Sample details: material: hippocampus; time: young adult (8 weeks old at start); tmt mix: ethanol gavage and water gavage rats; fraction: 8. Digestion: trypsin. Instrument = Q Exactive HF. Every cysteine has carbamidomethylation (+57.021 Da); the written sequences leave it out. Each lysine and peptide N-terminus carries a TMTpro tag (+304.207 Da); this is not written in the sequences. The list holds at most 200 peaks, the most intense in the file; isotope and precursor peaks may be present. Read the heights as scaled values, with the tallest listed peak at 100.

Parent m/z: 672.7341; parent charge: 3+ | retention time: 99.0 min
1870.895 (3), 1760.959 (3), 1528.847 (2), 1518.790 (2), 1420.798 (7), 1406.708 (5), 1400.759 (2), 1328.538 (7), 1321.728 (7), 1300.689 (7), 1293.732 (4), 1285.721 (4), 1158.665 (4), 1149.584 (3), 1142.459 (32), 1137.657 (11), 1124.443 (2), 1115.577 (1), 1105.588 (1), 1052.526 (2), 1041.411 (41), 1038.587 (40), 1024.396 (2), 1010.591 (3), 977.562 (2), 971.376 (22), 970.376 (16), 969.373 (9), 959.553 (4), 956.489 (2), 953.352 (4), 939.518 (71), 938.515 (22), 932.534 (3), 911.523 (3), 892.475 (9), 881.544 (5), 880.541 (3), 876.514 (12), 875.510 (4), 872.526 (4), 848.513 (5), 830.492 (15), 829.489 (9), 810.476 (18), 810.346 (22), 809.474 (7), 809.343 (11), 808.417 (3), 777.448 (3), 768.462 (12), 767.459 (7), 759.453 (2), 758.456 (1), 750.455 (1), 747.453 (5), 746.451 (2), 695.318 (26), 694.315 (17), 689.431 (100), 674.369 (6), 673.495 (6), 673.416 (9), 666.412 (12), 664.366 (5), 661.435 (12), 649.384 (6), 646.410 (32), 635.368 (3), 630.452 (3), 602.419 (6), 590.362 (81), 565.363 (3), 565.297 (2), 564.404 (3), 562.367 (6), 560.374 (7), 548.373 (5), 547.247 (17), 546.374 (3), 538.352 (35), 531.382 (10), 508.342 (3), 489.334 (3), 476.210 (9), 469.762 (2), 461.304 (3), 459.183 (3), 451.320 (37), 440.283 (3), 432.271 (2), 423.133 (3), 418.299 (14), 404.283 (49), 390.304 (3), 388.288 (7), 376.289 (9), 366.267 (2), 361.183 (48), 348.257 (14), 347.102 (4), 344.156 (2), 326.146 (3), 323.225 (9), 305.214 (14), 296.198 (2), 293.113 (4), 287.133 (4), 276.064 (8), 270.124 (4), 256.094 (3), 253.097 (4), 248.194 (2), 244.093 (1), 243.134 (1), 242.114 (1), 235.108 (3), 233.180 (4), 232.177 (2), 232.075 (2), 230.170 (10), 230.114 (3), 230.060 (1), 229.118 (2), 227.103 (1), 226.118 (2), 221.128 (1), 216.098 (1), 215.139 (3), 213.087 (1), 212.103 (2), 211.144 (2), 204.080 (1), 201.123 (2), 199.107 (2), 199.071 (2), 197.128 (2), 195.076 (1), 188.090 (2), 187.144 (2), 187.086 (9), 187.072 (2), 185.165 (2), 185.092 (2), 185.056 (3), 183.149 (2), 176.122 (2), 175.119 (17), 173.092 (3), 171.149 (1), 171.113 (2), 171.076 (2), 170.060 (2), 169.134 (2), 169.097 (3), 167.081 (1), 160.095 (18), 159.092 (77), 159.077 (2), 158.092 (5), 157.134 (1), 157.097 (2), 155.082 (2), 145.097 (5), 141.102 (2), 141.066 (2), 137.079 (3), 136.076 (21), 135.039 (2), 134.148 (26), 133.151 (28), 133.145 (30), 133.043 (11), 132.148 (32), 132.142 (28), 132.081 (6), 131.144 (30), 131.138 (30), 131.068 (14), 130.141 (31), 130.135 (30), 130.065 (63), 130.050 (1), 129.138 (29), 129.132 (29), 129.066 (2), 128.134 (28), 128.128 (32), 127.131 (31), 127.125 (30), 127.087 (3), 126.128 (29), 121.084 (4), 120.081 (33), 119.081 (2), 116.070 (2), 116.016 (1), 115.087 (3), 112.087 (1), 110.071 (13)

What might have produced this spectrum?
ILDYEVVLTQSK
Reliability: almost certain, 99%
Not ruled out: n/a

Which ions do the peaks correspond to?
451.320 = y(1), 538.352 = y(2), 666.412 = y(3), 767.459 = y(4), 880.541 = y(5), 418.299 = b(1), 531.382 = b(2), 646.410 = b(3), 809.474 = b(4), 938.515 = b(5), 649.384 = y(3)-NH3, 390.304 = a(1), 136.076 = imm Y, 305.214 = whole tag, 126.128 = reporter, 127.125 = reporter, 127.131 = reporter, 128.128 = reporter, 128.134 = reporter, 129.132 = reporter, 129.138 = reporter, 130.135 = reporter, 130.141 = reporter, 131.138 = reporter, 131.144 = reporter, 132.142 = reporter, 132.148 = reporter, 133.145 = reporter, 133.151 = reporter, 134.148 = reporter, 137.079 = imm Y iso1
Another precursor seems to contribute: VWVWTACDFADGER (3+, m/z 672.66): 175.119 = y(1), 361.183 = y(3), 476.210 = y(4), 547.247 = y(5), 590.362 = b(2), 689.431 = b(3), 694.315 = y(6), 809.343 = y(7), 875.510 = b(4), 969.373 = y(8)